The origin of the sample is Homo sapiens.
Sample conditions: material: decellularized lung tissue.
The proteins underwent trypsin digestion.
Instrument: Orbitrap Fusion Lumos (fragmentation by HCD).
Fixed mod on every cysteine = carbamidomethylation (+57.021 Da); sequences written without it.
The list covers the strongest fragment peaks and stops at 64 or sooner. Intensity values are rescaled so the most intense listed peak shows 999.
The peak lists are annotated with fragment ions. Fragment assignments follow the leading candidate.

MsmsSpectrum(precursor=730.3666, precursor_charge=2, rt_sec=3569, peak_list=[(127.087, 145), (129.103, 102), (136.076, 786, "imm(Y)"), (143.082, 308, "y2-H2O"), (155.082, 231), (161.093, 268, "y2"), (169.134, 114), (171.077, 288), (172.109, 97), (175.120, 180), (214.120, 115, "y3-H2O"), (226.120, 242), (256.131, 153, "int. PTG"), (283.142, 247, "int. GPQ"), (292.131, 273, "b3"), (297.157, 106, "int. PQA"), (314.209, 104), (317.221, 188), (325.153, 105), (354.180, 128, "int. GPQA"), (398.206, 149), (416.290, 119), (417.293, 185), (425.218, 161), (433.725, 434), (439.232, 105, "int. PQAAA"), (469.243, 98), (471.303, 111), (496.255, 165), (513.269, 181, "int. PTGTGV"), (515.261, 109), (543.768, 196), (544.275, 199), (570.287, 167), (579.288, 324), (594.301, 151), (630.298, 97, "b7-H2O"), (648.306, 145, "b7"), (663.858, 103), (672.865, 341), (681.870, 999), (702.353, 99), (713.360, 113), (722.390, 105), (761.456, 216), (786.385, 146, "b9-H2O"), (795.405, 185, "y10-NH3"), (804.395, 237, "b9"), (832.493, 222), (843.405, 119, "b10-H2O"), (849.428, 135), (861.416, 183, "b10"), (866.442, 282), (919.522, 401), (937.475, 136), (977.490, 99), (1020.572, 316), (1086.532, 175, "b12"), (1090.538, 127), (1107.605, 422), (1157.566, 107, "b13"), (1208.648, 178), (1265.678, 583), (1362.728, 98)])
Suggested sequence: AGYPTGTGVGPQAAAAA
Confidence in the match: 0.90
Next best: none
Modifications: none; Calculated monoisotopic mass: 1458.7103 Da; Precursor error: +5.7 ppm; Share of listed intensity explained: 30%; Backbone bonds with an ion: 7 of 16; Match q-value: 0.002; Protein: Elastin (ELN, P15502); Taxon: Homo sapiens; Precursor neutral mass: 1458.719 Da; Stretches of unproven order: A1-Y3, P4-T7, G8-V9, P11-Q12